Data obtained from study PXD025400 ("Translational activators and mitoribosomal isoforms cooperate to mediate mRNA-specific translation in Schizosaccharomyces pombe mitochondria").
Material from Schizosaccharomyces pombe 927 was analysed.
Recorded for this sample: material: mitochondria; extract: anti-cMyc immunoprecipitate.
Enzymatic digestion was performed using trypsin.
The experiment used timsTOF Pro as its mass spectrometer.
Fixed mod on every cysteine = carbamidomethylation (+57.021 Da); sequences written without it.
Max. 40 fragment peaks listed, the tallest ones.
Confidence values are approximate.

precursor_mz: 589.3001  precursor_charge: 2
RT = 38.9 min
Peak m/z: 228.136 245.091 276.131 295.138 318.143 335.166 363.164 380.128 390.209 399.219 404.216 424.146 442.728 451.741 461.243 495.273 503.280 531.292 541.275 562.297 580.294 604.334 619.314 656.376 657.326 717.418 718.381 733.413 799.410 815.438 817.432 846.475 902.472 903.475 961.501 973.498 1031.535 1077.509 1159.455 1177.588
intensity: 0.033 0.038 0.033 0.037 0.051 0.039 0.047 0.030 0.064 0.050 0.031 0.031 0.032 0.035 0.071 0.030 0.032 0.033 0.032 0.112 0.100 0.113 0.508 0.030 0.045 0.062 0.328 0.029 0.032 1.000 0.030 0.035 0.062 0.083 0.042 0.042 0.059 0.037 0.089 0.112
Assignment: FGASPVGTAQSR (prob. 99%)
Modifications: none
Chemical formula: C50H80N16O17
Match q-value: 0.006
Species: Schizosaccharomyces pombe
Neutral mass: 1176.586 Da
Residues the ladder does not order: F1-G2, Q10-R12
Peak annotations: 815.438 y8, 619.314 y6, 718.381 y7, 1177.588 precursor, 562.297 y5, 580.294 precursor-18^2, 461.243 y4, 390.209 y3, 902.472 y9, 399.219 y8-18^2, 363.164 b4, 973.498 y10, 451.741 y9^2, 276.131 b3, 541.275 b6-18, 442.728 y9-18^2